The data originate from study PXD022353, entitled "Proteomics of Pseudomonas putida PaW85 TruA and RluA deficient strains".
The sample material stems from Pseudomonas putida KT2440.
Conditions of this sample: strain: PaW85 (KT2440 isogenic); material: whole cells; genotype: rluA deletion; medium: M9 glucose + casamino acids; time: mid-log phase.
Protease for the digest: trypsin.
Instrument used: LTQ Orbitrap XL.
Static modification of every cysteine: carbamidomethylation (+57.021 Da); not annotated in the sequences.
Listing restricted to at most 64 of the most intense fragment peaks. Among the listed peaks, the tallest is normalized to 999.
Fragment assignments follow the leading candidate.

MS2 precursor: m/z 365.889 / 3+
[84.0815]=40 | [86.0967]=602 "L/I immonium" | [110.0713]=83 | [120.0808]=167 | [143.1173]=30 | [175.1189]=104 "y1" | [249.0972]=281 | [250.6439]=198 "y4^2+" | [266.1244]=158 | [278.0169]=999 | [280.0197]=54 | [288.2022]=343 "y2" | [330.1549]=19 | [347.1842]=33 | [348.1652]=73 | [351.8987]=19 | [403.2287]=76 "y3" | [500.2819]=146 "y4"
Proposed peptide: QVVVGLPDIR [90%]
PTMs: none
Monoisotopic mass: 1094.6448 Da
Share of listed intensity explained: 43%
Cleavages seen: 4 of 9
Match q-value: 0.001
Protein: ATP-dependent zinc metalloprotease FtsH (ftsH, Q88DV1)
Neutral mass: 1094.645 Da
Residues whose order the peaks leave open: Q1-L6